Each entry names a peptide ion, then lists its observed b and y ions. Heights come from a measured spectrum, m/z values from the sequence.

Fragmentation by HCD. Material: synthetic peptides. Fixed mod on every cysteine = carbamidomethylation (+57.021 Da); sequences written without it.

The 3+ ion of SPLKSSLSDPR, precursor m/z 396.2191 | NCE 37
```
136.589; 0.005 (y2++)
175.119; 0.216 (y1)
185.092; 0.040 (b2)
213.639; 0.002 (b4++)
257.155; 0.004 (b5++)
272.172; 1.000 (y2)
298.176; 0.017 (b3)
357.213; 0.006 (b7++)
387.199; 0.004 (y3)
426.271; 0.012 (b4)
474.231; 0.019 (y4)
513.303; 0.012 (b5)
587.315; 0.004 (y5)
674.347; 0.005 (y6)
761.379; 0.022 (y7)
889.474; 0.002 (y8)
```

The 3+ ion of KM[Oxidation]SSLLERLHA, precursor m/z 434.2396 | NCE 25
```
227.114; 0.171 (y2)
248.653; 0.074 (y4++)
276.138; 0.033 (b2)
282.147; 0.022 (b5++)
313.174; 0.033 (y5++)
340.198; 0.032 (y3)
369.716; 0.149 (y6++)
426.259; 0.059 (y7++)
450.202; 0.103 (b4)
469.775; 0.034 (y8++)
481.260; 0.163 (b8++)
496.299; 0.124 (y4)
513.291; 0.624 (y9++)
537.802; 0.705 (b9++)
563.286; 0.280 (b5)
586.808; 1.000 (y10++)
606.332; 0.397 (b10++)
625.342; 0.313 (y5)
676.370; 0.028 (b6)
738.426; 0.197 (y6)
851.510; 0.030 (y7)
938.542; 0.032 (y8)
```

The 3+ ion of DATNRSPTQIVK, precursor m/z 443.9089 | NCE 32
```
147.113; 0.778 (y1)
187.071; 0.345 (b2)
244.166; 1.000 (y4++)
246.181; 0.294 (y2)
288.119; 0.033 (b3)
343.216; 0.048 (y6++)
359.265; 0.086 (y3)
422.201; 0.056 (b8++)
464.782; 0.037 (y8++)
487.324; 0.049 (y4)
521.804; 0.232 (y9++)
572.328; 0.648 (y10++)
588.372; 0.066 (y5)
607.846; 0.063 (y11++)
685.424; 0.143 (y6)
843.396; 0.073 (b8)
971.454; 0.018 (b9)
```

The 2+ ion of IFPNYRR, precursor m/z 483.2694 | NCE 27
```
175.119; 0.158 (y1)
261.160; 0.109 (b2)
353.193; 1.000 (y5++)
426.727; 0.334 (y6++)
608.326; 0.024 (y4)
705.379; 0.361 (y5)
791.420; 0.073 (b6)
```

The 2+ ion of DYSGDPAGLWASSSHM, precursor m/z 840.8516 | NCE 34
```
150.058; 0.025 (y1)
279.098; 0.763 (b2)
287.117; 0.507 (y2)
366.130; 0.207 (b3)
374.149; 0.239 (y3)
423.151; 0.132 (b4)
461.181; 0.242 (y4)
538.178; 0.152 (b5)
548.213; 0.653 (y5)
572.266; 0.337 (y11++)
619.250; 0.695 (y6)
706.268; 0.056 (b7)
763.289; 0.057 (b8)
805.330; 0.832 (y7)
876.373; 0.104 (b9)
918.414; 0.132 (y8)
975.435; 0.492 (y9)
1046.472; 0.202 (y10)
1143.525; 1.000 (y11)
1258.552; 0.052 (y12)
1315.574; 0.084 (y13)
1402.606; 0.048 (y14)
```

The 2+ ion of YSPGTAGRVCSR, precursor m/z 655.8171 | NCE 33
```
175.119; 0.168 (y1)
251.103; 0.109 (b2)
262.151; 0.049 (y2)
445.230; 0.033 (b9++)
521.250; 0.085 (y4)
530.769; 1.000 (y10++)
574.285; 0.250 (y11++)
790.384; 0.052 (b8)
1060.532; 0.061 (y10)
1136.515; 0.074 (b11)
```

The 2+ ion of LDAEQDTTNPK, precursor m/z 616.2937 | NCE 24
```
147.113; 0.066 (y1)
229.118; 0.826 (b2)
244.166; 0.589 (y2)
300.155; 0.526 (b3)
358.208; 0.193 (y3)
402.198; 0.147 (y7++)
429.198; 0.380 (b4)
459.256; 0.162 (y4)
466.720; 0.091 (y8++)
502.238; 0.449 (y9++)
557.257; 0.134 (b5)
559.752; 0.154 (y10++)
675.331; 0.572 (y6)
803.389; 1.000 (y7)
932.432; 0.500 (y8)
988.422; 0.107 (b9)
1003.469; 0.735 (y9)
1118.496; 0.340 (y10)
```

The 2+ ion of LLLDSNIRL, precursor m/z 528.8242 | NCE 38
```
132.102; 0.066 (y1)
227.175; 0.306 (b2)
288.203; 0.045 (y2)
401.287; 0.023 (y3)
472.282; 0.032 (y8++)
515.330; 0.028 (y4)
602.362; 0.561 (y5)
717.389; 0.854 (y6)
830.473; 1.000 (y7)
943.557; 0.199 (y8)
```

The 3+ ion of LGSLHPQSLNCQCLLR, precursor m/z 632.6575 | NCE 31
```
171.113; 0.169 (b2)
175.119; 0.335 (y1)
258.145; 0.043 (b3)
281.163; 0.045 (y4++)
288.203; 0.319 (y2)
367.203; 0.179 (b7++)
401.287; 0.273 (y3)
410.719; 0.074 (b8++)
425.207; 0.171 (y6++)
467.261; 0.012 (b9++)
482.229; 0.070 (y7++)
508.288; 0.433 (b5)
524.283; 0.110 (b10++)
561.318; 1.000 (y4)
604.298; 0.126 (b11++)
668.327; 0.038 (b12++)
689.376; 0.663 (y5)
694.842; 0.261 (y11++)
733.399; 0.126 (b7)
763.372; 0.084 (y12++)
820.431; 0.452 (b8)
849.407; 0.761 (y6)
863.430; 0.167 (y14++)
891.941; 0.687 (y15++)
933.515; 0.288 (b9)
963.450; 0.762 (y7)
1047.558; 0.298 (b10)
1076.534; 0.052 (y8)
1163.566; 0.112 (y9)
1207.589; 0.045 (b11)
1291.625; 0.046 (y10)
1388.677; 0.235 (y11)
```

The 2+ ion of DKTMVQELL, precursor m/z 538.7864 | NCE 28
```
132.102; 1.000 (y1)
244.129; 0.106 (b2)
245.186; 0.678 (y2)
345.177; 0.031 (b3)
352.176; 0.164 (b6++)
416.697; 0.142 (b7++)
476.217; 0.119 (b4)
502.287; 0.083 (y4)
575.286; 0.261 (b5)
703.344; 0.166 (b6)
832.387; 0.724 (b7)
945.471; 0.270 (b8)
```

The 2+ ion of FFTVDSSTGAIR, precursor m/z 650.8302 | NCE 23
```
175.119; 0.080 (y1)
288.203; 0.062 (y2)
295.144; 0.562 (b2)
359.240; 0.022 (y3)
396.192; 0.365 (b3)
416.262; 0.101 (y4)
453.238; 0.020 (y9++)
495.260; 0.114 (b4)
503.762; 0.145 (y10++)
517.309; 0.117 (y5)
577.296; 0.075 (y11++)
604.341; 0.164 (y6)
610.287; 0.077 (b5)
691.373; 0.329 (y7)
697.319; 0.018 (b6)
784.351; 0.011 (b7)
806.400; 0.991 (y8)
885.399; 0.018 (b8)
905.469; 0.457 (y9)
1006.516; 1.000 (y10)
1126.542; 0.010 (b11)
1153.585; 0.043 (y11)
```

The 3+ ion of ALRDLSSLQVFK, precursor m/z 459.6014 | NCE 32
```
147.113; 0.611 (y1)
185.128; 0.146 (b2)
228.632; 0.138 (b4++)
294.181; 1.000 (y2)
341.230; 0.174 (b3)
393.250; 0.591 (y3)
456.257; 0.753 (b4)
521.308; 0.632 (y4)
569.341; 0.566 (b5)
634.392; 0.399 (y5)
653.380; 0.163 (y11++)
656.373; 0.453 (b6)
721.424; 0.467 (y6)
743.405; 0.785 (b7)
808.456; 0.140 (y7)
856.489; 0.159 (b8)
```

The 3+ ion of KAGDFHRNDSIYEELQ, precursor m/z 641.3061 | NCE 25
```
147.076; 0.608 (y1)
260.160; 0.161 (y2)
372.188; 0.030 (b4)
389.203; 0.010 (y3)
518.246; 0.009 (y4)
519.256; 0.007 (b5)
521.247; 0.013 (b9++)
564.763; 0.021 (b10++)
621.305; 0.100 (b11++)
681.309; 0.011 (y5)
702.836; 0.119 (b12++)
767.358; 0.209 (b13++)
831.879; 1.000 (b14++)
888.421; 0.891 (b15++)
1041.486; 0.009 (b9)
```